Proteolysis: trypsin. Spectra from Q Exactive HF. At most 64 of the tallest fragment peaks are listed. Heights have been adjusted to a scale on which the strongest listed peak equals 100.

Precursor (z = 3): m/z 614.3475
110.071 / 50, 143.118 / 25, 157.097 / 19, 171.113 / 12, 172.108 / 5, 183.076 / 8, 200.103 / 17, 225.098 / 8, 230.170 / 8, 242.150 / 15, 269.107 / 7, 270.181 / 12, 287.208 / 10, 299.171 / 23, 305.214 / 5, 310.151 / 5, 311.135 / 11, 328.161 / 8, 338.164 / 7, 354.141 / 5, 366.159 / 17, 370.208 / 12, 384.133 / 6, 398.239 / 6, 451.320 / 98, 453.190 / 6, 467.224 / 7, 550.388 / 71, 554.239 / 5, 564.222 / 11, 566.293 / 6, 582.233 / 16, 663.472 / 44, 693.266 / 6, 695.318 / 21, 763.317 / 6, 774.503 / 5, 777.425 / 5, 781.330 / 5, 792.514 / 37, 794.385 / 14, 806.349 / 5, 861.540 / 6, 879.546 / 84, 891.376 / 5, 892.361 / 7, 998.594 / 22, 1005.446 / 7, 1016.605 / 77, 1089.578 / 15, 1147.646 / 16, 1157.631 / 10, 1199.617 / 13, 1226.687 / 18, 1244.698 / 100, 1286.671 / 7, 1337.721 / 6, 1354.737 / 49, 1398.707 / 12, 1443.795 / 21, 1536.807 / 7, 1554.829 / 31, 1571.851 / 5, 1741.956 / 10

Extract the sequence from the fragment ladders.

Precursor (3+) at m/z 614.3475: neutral mass 1840.021 Da.

Take water plus a proton (19.018) as the start and read the y series from the C-terminus:
y1 451.320: +432.302 = K(+304.21)
y2 550.388: +99.068 = V
y3 663.472: +113.084 = L/I
y4 792.514: +129.042 = E
y5 879.546: +87.032 = S
y6 1016.605: +137.059 = H
y7 1147.646: +131.041 = M
y8 1244.698: +97.052 = P
y10 1443.795: +199.097 = possibly A + Q
y11 1571.851: +128.056 = Q
y13 1741.956: +170.105 = possibly A + V, or G + L/I
From the last y ion to the whole peptide (MH+): 99.07 = V

The b series goes from the N-terminus, and its starting value is a proton (1.007):
b(n) 157.097: +156.090 = possibly R, or G + V
b(n) 270.181: +113.084 = L/I
b(n) 398.239: +128.058 = Q

The complement of y 1741.956 lies 57.02 from b 157.097: G

Result: VGLQ{199.097}PMHSELVK(tmtpro), incomplete where a mass is shown. Mass does not tell L from I, so L stands for either.

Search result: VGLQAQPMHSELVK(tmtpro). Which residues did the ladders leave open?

AQ accounts for the 199.097 gap (calc. 199.096).
Whole peptide: calculated 1840.020 Da, measured 1840.021.

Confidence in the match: 0.99
Peak assignments:
110.071	immonium H
143.118	int GL-CO
157.097	b2+
171.113	int GL
172.108	int QA-CO
200.103	int QA
225.098	int HS
242.150	int LQ
269.107	int MH
270.181	b3+
299.171	int GLQ
305.214	intact tag
328.161	int QAQ
354.141	int HSE
366.159	int PMH
370.208	int GLQA
398.239	b4+
451.320	y1+
453.190	int PMHS
467.224	int HSEL
550.388	y2+
582.233	int PMHSE
663.472	y3+
695.318	int PMHSEL
774.503	y4-H2O+
777.425	y11-H2O++
792.514	y4+
861.540	y5-H2O+
879.546	y5+
998.594	y6-H2O+
1016.605	y6+
1147.646	y7+
1226.687	y8-H2O+
1244.698	y8+
1354.737	y9-H2O+
1443.795	y10+
1554.829	y11-NH3+
1571.851	y11+
1741.956	y13+